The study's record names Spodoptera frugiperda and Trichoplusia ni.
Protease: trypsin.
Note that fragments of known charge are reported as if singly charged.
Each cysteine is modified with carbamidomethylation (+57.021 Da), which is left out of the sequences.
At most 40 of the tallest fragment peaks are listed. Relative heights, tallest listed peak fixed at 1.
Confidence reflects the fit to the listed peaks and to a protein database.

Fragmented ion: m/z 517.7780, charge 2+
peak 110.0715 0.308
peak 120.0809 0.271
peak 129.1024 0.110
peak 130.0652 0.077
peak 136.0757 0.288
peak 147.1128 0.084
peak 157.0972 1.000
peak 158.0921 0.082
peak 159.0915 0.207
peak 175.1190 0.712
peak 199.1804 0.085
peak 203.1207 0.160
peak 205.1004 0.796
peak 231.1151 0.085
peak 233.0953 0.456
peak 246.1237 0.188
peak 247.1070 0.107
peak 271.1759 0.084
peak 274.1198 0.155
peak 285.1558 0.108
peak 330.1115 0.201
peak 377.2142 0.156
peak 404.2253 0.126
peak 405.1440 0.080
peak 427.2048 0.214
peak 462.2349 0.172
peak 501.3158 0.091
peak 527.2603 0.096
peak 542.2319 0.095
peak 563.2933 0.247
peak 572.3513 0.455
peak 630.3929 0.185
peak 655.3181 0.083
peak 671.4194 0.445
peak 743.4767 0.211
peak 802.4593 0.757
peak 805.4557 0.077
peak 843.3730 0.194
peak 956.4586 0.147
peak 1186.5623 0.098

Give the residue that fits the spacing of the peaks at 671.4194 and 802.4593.
Between the peaks lies a gap of 131.0399, matching methionine (M), for which the residue mass is 131.0405.

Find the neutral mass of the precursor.
1033.541 Da, obtained as 2 × (m/z − 1.00728).

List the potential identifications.
  TMMVANVLR (99%)

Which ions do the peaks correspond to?
y1-NH3 (158.0921), y1 (175.1190), int(MV-CO) (203.1207), a2 (205.1004), int(MV) (231.1151), b2 (233.0953), y2-NH3 (271.1759), int(VAN) (285.1558), y4 (501.3158), y5 (572.3513), y6 (671.4194), y7 (802.4593)

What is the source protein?
fumarate hydratase (LOC118267378, A0A9R0EIQ5, Spodoptera frugiperda), residues 399 to 407 (shared; other genes: 1).